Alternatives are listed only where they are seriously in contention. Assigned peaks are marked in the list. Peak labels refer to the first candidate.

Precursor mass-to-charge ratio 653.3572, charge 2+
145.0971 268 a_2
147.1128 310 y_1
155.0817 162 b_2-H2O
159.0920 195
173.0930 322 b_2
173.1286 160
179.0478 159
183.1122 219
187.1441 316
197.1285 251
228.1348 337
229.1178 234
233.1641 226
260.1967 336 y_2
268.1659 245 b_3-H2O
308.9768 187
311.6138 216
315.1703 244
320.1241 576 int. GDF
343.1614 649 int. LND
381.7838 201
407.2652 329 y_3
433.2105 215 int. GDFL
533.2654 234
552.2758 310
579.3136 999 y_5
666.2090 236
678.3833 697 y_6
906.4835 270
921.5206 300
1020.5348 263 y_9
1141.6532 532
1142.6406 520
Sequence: ATLNDLVGDFLK
Confidence: almost certain, 99%
Runners-up: n/a
Modifications: none
Chemical formula: C59H96N14O19
Error: +1.7 ppm
Matched intensity: 50%
Bonds covered: 7 of 11
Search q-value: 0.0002
Protein match: Ubiquitin-activating enzyme E1-like (MMYC01_206320, A0A175W0V2)
Protein positions: 447-458
Precursor neutral mass: 1304.700 Da
Order taken from the database: A1-T2, N4-L6, G8-D9

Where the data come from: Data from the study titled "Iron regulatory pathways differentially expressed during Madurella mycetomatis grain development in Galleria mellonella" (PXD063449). The origin of the sample is Madurella mycetomatis. Madurella mycetomatis grain formation was studied in a Galleria mellonella larval infection model by transcriptomics. The sample: strain: MM55; material: mycelia; treatment: iron limitation; time: 7 days; medium: iron-deplete yeast nitrogen base with glucose and glutamine, pH 6.5; extract: SDS lysate, FASP tryptic digest. Enzyme used for proteolysis: trypsin. Spectra from Q Exactive, fragmentation method HCD.